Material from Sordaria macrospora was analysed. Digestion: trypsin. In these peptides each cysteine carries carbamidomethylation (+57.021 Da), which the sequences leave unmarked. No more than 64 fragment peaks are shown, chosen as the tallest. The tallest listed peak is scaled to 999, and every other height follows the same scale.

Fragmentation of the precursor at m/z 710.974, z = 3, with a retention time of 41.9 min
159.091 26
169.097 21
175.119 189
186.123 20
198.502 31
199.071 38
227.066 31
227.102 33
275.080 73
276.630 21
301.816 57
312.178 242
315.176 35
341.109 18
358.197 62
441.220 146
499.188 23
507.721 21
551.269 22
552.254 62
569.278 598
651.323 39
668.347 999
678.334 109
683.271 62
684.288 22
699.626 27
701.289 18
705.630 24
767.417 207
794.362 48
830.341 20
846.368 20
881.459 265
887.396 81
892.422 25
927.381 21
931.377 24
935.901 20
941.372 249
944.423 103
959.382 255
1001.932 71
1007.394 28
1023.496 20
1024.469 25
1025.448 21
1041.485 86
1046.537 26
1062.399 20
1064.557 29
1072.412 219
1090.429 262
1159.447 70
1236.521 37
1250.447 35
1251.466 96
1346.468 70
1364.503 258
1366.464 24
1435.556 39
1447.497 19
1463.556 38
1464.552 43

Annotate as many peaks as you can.
y5 = 668.347 | y4 = 569.278 | y7 = 881.459 | b8 = 1090.429 | b10 = 1364.503 | b7 = 959.382 | b7-H2O = 941.372 | y2 = 312.178 | b8-H2O = 1072.412 | y6 = 767.417 | y1 = 175.119 | y3 = 441.220 | y8 = 1041.485 | internal CN = 275.080 | b10-H2O = 1346.468 | y4-NH3 = 552.254 | b11 isotope = 1464.552 | y5-NH3 = 651.323 | b11 = 1463.556 | b9 = 1250.447 | b2-H2O = 227.066 | Imm-W = 159.091 | y8-NH3 = 1024.469 | y4-H2O = 551.269 | y4-NH3++ = 276.630 | b6 = 830.341 | b5 = 701.289 | b3-H2O = 341.109

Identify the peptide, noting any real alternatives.
EDNWREEMCNVVQEHR (confident)

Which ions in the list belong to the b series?
b5, b6, b7, b8, b9, b10 and b11.